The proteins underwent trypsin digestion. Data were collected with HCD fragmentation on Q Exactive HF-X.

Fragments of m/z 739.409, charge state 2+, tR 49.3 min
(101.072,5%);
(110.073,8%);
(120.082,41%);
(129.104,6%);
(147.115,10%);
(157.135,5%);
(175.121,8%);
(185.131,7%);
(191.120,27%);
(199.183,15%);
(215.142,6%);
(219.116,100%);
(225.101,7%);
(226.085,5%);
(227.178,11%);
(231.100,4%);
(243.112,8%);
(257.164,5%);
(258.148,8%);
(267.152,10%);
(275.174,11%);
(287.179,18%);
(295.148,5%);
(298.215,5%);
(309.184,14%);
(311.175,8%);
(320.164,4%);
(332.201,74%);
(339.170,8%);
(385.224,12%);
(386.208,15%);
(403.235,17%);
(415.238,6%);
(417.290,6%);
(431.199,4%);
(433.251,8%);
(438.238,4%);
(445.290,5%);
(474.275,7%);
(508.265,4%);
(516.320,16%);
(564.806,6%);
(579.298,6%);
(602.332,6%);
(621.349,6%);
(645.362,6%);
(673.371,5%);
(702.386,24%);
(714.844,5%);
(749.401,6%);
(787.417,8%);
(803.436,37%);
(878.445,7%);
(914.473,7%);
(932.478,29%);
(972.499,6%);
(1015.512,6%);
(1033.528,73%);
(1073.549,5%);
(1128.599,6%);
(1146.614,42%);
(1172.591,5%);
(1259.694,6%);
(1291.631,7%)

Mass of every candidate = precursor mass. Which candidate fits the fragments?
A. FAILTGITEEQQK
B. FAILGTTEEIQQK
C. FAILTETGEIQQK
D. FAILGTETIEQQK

C = FAILTETGEIQQK. The matched b and y ions number 9 for A, 10 for B, 13 for C and 9 for D.

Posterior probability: 0.99
Peak annotations: [(147.115, "y1"), (275.174, "y2"), (403.235, "y3"), (516.320, "y4"), (645.362, "y5"), (702.386, "y6"), (803.436, "y7"), (932.478, "y8"), (1033.528, "y9"), (1146.614, "y10"), (1259.694, "y11"), (219.116, "b2"), (332.201, "b3"), (445.290, "b4"), (129.104, "y1-H2O"), (257.164, "y2-H2O"), (258.148, "y2-NH3"), (385.224, "y3-H2O"), (386.208, "y3-NH3"), (914.473, "y8-H2O"), (1015.512, "y9-H2O"), (508.265, "y9-H2O^2"), (1128.599, "y10-H2O"), (564.806, "y10-H2O^2"), (621.349, "y11-H2O^2"), (191.120, "a2"), (417.290, "a4"), (157.135, "int. AI-CO"), (185.131, "int. AI"), (199.183, "int. IL-CO"), (215.142, "int. LT"), (227.178, "int. IL"), (231.100, "int. TE"), (298.215, "int. AIL"), (101.072, "immonium Q"), (120.082, "immonium F")]
Probable second peptide in the scan: QNIVFWHSMTGQNAQAIDR [z=3] - y1 175.121, b2 243.112, y4 474.275, y5 602.332, y6 673.371, y7 787.417, y9 972.499, y10 1073.549